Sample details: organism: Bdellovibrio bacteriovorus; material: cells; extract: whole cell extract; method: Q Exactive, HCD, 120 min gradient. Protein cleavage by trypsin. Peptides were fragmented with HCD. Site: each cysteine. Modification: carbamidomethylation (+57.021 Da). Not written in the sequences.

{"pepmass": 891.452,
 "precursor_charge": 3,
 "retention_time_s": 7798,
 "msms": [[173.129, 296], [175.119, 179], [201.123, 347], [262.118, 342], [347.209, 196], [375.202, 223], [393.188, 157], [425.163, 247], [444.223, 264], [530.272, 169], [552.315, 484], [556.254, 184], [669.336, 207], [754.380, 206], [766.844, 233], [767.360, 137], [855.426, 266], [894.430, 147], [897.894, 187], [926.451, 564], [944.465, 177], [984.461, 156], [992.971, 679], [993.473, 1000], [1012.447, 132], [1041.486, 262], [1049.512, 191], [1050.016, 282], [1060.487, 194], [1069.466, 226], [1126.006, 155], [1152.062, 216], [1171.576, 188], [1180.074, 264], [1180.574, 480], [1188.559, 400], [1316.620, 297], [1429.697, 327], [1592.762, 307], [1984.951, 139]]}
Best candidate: LSIGGFLPTGHYLQFDATSDLYTR [99%]
PTMs: none | Share of listed intensity explained: 77% | Bonds covered: 15 of 23 | From protein: Uncharacterized protein (B9G79_02270, A0A1Z3N4S6) | Residues: 123-146 | Taxon: Bdellovibrio bacteriovorus | Measured neutral mass: 2671.334 Da
Explained peaks:
ion	m/z
y17++ iso1	993.47
y17++	992.97
y8	926.45
y4	552.32
y21++ iso1	1180.57
y10	1188.56
b2	201.12
internal GGF	262.12
y12	1429.70
y13	1592.76
y11	1316.62
a2	173.13
y18++ iso1	1050.02
y7	855.43
y21++	1180.07
y9	1041.49
internal IGGF	375.20
internal PTGHYL	669.34
y6	754.38
y18++	1049.51
y21-NH3++	1171.58
internal PTGHY	556.25
y1	175.12
y16++	944.47
internal PTGH	393.19
y17-NH3++	984.46
y17	1984.95